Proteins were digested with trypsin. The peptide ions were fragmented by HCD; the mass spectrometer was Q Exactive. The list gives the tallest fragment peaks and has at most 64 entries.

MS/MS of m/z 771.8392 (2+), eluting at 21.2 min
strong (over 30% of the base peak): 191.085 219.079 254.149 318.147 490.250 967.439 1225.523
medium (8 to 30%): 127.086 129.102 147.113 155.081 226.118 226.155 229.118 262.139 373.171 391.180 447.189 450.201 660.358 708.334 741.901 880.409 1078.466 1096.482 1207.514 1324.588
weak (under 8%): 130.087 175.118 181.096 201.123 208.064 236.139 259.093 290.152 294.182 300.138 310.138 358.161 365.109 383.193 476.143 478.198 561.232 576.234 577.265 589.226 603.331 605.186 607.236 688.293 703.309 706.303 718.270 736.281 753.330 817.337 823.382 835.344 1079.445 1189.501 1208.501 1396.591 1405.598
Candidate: M(+15.99)AVEESGM(+31.99)GIVEDK (fairly high, 90%)
Mods: oxidation on M1 and dioxidation on M8 | Chemical formula: C61H103N15O27S2 | Calculated mass: 1541.6589 Da | Error: +3.2 ppm | Matched intensity: 77% | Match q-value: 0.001 | Order not fixed by the main ion series: M1-A2
Peak identities: 147.11 [y1], 262.14 [y2], 391.18 [y3], 490.25 [y4], 603.33 [y5], 660.36 [y6], 823.38 [y7], 880.41 [y8], 967.44 [y9], 1096.48 [y10], 1225.52 [y11], 1324.59 [y12], 219.08 [b2], 318.15 [b3], 447.19 [b4], 576.23 [b5], 129.10 [y1-H2O], 130.09 [y1-NH3], 373.17 [y3-H2O], 1078.47 [y10-H2O], 1079.45 [y10-NH3], 1207.51 [y11-H2O], 1208.50 [y11-NH3], 155.08 [b2-CH4SO], 254.15 [b3-CH4SO], 300.14 [b3-H2O], 383.19 [b4-CH4SO], 191.09 [a2], 290.15 [a3], 201.12 [int(VE-CO)], 229.12 [int(VE)], 259.09 [int(EE)], 358.16 [int(VEE)], 365.11 [int(SGM(+31.99)G)]